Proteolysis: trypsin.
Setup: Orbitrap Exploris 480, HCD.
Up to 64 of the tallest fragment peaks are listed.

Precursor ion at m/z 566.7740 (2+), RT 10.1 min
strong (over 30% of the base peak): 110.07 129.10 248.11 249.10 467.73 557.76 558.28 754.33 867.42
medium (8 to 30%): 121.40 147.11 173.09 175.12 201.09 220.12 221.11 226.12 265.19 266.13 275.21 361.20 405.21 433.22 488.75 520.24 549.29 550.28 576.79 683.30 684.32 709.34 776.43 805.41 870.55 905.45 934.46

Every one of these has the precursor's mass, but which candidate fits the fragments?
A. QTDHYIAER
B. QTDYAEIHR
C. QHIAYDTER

Option C, QHIAYDTER. How many b and y ions match? 1 for A, 1 for B and 7 for C.

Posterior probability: 0.99
Ion assignments: 110.07 -> Imm-H, 175.12 -> y1+, 248.11 -> b2-H2O+, 249.10 -> b2-NH3+, 266.13 -> b2+, 361.20 -> b3-H2O+, 405.21 -> y3+, 433.22 -> b4-NH3+, 520.24 -> y4+, 557.76 -> prec-H2O++, 683.30 -> y5+, 754.33 -> y6+, 867.42 -> y7+